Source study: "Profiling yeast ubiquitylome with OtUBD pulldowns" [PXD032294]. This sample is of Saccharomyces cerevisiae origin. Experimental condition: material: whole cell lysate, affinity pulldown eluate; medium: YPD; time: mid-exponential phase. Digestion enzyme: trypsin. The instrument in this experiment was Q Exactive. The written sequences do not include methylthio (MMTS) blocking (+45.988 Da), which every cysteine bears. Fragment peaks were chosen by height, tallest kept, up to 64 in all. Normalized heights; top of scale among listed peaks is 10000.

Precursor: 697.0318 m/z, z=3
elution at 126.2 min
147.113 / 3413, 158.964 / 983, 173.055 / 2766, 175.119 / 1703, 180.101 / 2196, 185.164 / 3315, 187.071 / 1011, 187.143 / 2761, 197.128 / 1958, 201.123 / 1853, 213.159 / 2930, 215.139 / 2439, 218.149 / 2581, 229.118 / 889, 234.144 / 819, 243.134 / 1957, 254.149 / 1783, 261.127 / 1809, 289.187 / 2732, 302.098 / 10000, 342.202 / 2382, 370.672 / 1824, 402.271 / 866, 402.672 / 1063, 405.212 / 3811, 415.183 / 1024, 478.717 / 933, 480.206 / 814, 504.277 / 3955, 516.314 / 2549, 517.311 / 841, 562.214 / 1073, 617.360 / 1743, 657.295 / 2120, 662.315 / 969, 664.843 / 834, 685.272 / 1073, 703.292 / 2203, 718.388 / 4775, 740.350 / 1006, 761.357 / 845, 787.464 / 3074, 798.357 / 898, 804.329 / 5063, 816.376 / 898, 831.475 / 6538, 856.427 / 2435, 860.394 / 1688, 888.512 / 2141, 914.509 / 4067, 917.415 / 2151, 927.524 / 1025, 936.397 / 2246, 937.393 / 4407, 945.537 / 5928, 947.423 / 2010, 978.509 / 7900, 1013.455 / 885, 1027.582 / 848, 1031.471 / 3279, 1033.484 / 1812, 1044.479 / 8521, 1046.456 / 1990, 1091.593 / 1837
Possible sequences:
  HTVM(+15.99)MSLGTGIGTGLLVGNSK: toss-up
  HTVMM(+15.99)SLGTGIGTGLLVGNSK: long shot
Too few site-determining ions to place the modification firmly.
Protein's organism: Saccharomyces cerevisiae | Precursor neutral mass: 2088.074 Da
Labelled peaks, taking the likeliest candidate: y1 (147.11), y2 (234.14), y4 (405.21), b9-H2O^2 (478.72), y5 (504.28), y6 (617.36), b6-H2O (685.27), b6 (703.29), y8 (787.46), b7-H2O (798.36), b7 (816.38), y9 (888.51), y10-H2O (927.52), y10 (945.54), b10-H2O (1013.46), b10 (1031.47)